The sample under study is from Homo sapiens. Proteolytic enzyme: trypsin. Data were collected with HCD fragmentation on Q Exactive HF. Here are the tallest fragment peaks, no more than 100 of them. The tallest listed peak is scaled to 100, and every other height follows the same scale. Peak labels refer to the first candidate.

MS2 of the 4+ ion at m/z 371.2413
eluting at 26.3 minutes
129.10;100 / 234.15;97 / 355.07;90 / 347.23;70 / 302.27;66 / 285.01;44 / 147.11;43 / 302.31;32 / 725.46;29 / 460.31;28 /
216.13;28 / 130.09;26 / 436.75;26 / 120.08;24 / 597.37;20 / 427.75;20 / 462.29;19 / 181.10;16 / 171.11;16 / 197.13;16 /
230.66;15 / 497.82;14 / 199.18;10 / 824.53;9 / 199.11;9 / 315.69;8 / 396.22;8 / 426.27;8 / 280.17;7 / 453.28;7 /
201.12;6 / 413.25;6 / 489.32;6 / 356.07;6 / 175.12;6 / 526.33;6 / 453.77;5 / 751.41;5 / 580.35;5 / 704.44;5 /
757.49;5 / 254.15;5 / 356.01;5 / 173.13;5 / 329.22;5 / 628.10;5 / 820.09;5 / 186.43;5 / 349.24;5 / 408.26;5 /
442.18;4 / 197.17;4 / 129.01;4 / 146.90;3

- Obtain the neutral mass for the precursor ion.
  1480.936 Da, where the mass equals 4 times (m/z − 1.00728).

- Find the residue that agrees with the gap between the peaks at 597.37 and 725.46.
  The peaks are 128.09 apart, matching lysine (K) with residue mass 128.09.

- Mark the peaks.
  147.11 = y1 +K, 234.15 = y2 +S, 347.23 = y3 +I, 460.31 = y4 +I, 230.66 = y4++, 757.49 = y7 +PTV, 413.25 = b4, 526.33 = b5 +L, 597.37 = b6 +A, 725.46 = b7 +K, 462.29 = b9++ +PT, 129.10 = y1-H2O, 130.09 = y1-NH3, 216.13 = y2-H2O, 329.22 = y3-H2O, 396.22 = b4-NH3, 580.35 = b6-NH3, 453.28 = b9-H2O++, 453.77 = b9-NH3++, 171.11 = int LG, 173.13 = int TV-CO, 181.10 = int PT-H2O, 199.11 = int PT, 201.12 = int TV, 426.27 = int KPTV

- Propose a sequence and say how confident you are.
  KLGNLAKPTVIISK (secure, 99%)

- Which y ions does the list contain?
  y1, y2, y3, y4 and y7.

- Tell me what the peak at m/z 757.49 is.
  Peak at m/z 757.49, assigned y7: the last 7 residues (PTVIISK), charge 1+.